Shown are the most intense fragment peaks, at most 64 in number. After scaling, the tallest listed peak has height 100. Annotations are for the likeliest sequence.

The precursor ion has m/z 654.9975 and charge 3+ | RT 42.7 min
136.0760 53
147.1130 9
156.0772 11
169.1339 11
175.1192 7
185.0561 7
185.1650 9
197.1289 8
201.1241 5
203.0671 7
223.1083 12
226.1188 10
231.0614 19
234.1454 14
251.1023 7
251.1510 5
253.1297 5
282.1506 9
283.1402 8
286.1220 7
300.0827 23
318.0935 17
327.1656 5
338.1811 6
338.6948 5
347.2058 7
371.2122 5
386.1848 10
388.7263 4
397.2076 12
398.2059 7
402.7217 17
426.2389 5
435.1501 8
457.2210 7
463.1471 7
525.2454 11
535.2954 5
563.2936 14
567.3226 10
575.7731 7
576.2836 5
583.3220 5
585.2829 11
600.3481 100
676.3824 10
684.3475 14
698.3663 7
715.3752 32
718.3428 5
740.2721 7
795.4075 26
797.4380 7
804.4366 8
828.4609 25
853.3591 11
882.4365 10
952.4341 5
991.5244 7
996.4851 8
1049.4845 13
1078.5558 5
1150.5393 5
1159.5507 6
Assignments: 136.0760 [imm(Y)]; 795.4075 [y7]; 402.7217 [b7 2+]; 563.2936 [b5]; 234.1454 [y2]; 397.2076 [y3]; 567.3226 [y5]; 882.4365 [y8]; 676.3824 [b6]; 226.1188 [b2]; 282.1506 [b5 2+]; 147.1130 [y1]; 996.4851 [y9]; 804.4366 [b7]; 286.1220 [internal PMG]; 398.2059 [y7 2+]; 698.3663 [y6]; 1159.5507 [y10]; 338.1811 [internal TVH]; 426.2389 [b4]; 327.1656 [b3]; 338.6948 [b6 2+]; 535.2954 [a5]; 576.2836 [b10-NH3 2+]; 718.3428 [b13-H2O 2+]
Best match: PQTVHLQYNSPMGLYSK
Confidence: confident
Lower-ranked matches: none close
Precursor error: +1.9 ppm | Bonds covered: 14 of 16 | Precursor neutral mass: 1961.971 Da | Order taken from the database: P1-Q2, G13-L14

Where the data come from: The digesting enzyme was trypsin. Precursors were fragmented using HCD.